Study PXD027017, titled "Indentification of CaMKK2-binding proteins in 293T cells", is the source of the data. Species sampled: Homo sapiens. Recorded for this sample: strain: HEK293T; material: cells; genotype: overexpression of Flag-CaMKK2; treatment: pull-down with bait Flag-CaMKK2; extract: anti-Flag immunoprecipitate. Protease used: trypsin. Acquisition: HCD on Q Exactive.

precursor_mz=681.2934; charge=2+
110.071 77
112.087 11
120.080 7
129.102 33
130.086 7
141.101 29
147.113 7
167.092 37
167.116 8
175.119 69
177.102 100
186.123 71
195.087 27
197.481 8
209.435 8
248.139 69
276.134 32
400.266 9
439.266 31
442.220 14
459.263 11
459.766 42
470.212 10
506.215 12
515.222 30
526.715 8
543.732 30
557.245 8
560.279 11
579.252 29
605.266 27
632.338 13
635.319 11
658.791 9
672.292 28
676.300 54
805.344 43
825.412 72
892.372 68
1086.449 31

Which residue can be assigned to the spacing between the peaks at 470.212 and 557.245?
The residue mass of serine (S) is 87.032, which matches the gap of 87.033.

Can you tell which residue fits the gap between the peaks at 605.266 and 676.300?
With a residue mass of 71.037, alanine (A) matches the gap of 71.034.

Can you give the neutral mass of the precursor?
It is 1360.572 Da, since (m/z − 1.00728) × 2 gives that value.

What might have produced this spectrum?
* (+57.02)-FAGHSEAGGGSGDR [0.85]

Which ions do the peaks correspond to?
y1 175.119 | y7 605.266 | y8 676.300 | y9 805.344 | y10 892.372 | y11^2+ 515.222 | y12 1086.449 | y12^2+ 543.732 | y13^2+ 579.252 | b2 276.134 | b4 470.212 | b5 557.245 | y11-H2O^2+ 506.215 | a1 177.102 | a2 248.139 | a4 442.220 | p-H2O^2+ 672.292 | internal GH-CO 167.092 | internal GH 195.087 | immonium H 110.071 | immonium R-NH3 112.087 | immonium F 120.080

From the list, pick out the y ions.
y1, y7, y8, y9, y10, y11, y12 and y13.